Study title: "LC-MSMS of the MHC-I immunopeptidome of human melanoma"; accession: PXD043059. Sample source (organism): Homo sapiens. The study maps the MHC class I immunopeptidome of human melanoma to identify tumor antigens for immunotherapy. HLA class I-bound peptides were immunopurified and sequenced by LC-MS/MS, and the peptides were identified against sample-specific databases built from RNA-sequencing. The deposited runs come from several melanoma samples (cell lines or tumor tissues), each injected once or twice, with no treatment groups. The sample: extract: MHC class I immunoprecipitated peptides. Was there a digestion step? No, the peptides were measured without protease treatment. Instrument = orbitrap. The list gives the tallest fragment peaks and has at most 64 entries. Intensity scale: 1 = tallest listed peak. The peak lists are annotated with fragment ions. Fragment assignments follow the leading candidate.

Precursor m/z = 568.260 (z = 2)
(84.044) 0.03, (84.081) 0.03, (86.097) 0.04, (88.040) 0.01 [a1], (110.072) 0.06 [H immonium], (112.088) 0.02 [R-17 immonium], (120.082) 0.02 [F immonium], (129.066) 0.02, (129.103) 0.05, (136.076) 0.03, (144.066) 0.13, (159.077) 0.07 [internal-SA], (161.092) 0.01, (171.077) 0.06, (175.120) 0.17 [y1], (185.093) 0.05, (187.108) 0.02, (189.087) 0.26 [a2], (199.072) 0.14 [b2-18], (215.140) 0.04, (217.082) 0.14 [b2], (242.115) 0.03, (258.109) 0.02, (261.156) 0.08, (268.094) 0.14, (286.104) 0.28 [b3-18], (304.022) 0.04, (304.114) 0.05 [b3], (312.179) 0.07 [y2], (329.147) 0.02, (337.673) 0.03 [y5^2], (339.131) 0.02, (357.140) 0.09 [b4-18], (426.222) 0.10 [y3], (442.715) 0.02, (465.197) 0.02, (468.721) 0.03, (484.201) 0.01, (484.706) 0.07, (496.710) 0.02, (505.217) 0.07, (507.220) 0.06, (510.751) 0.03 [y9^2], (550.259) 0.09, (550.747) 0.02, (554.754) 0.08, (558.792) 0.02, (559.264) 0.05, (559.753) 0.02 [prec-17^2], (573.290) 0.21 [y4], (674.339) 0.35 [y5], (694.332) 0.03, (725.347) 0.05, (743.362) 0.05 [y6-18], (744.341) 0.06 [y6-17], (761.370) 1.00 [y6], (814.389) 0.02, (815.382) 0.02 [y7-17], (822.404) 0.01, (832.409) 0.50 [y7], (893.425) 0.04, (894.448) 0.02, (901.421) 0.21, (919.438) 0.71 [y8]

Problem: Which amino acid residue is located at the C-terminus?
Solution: Arginine, R.

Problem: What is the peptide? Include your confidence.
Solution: DTSASTFNHR
Confidence: 0.99
Other contenders: none found

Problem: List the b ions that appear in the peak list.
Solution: b2 and b3.